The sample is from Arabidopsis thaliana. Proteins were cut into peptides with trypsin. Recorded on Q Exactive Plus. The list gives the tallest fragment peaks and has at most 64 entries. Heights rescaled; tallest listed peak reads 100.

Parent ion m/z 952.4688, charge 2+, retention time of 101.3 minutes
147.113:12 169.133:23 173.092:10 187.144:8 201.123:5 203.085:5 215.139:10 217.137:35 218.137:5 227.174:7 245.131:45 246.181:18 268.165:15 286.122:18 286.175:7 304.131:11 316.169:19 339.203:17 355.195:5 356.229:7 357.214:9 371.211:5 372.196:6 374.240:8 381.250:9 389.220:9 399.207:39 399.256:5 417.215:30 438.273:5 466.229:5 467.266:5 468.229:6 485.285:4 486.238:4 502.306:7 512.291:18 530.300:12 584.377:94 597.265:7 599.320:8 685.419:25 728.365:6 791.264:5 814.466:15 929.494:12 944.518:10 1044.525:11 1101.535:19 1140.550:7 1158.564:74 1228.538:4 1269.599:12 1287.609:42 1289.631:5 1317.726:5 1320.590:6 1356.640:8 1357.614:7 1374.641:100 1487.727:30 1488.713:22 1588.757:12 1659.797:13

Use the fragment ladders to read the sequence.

With m/z 952.4688 and charge 2+, the precursor has a neutral mass of 1902.923 Da.

The y series is read from the C-terminus and starts from water plus a proton (19.018):
y1 147.113: +128.095 = K
y2 246.181: +99.068 = V
y3 374.240: +128.059 = Q
y5 584.377: +210.137 = a gap that fits L/I + P (order open)
y6 685.419: +101.042 = T
y7 814.466: +129.047 = E
y8 929.494: +115.028 = D
y9 1044.525: +115.031 = D
y10 1101.535: +57.010 = G
y11 1158.564: +57.029 = G
y12 1287.609: +129.045 = E
y13 1374.641: +87.032 = S
y14 1487.727: +113.086 = L/I
y15 1588.757: +101.030 = T
y16 1659.797: +71.040 = A
Final y -> MH+: 244.13 = a gap that fits F + P, or L/I + M (order open)

b-ion series, N-terminus onward, starting at 1.007 (a proton):
b2 245.131: +244.124 = a gap that fits F + P, or L/I + M (order open)
b3 316.169: +71.038 = A
b4 417.215: +101.046 = T
b5 530.300: +113.085 = L/I

What the steps support is [244.124]ATLSEGGDDET[210.137]QVK; they leave the rest open. Mass does not tell L from I, so L stands for either.

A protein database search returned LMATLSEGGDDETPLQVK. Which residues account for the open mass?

The gap of 244.124 is LM, calculated 244.125.
The gap of 210.137 is PL, calculated 210.137.
The peptide's calculated mass is 1902.924 Da.

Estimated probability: 99%
Fragment assignments: y1 = 147.11 | y2 = 246.18 | y3 = 374.24 | y5 = 584.38 | y6 = 685.42 | y7 = 814.47 | y8 = 929.49 | y9 = 1044.53 | y10 = 1101.54 | y11 = 1158.56 | y12 = 1287.61 | y13 = 1374.64 | y14 = 1487.73 | y15 = 1588.76 | y16 = 1659.80 | b2 = 245.13 | b3 = 316.17 | b4 = 417.22 | b5 = 530.30 | y3-H2O = 356.23 | y3-NH3 = 357.21 | y11-H2O = 1140.55 | y12-H2O = 1269.60 | y13-H2O = 1356.64 | y13-NH3 = 1357.61 | b4-H2O = 399.21 | b5-H2O = 512.29 | b6-H2O = 599.32 | b7-H2O = 728.37 | a2 = 217.14 | a4 = 389.22 | a5 = 502.31 | internal AT = 173.09 | internal TL-CO = 187.14 | internal LS = 201.12 | internal MA = 203.09 | internal TL = 215.14 | internal ATL-H2O = 268.17 | internal MAT-H2O = 286.12 | internal ATL = 286.18 | internal MAT = 304.13 | internal PLQ = 339.20 | internal PLQV = 438.27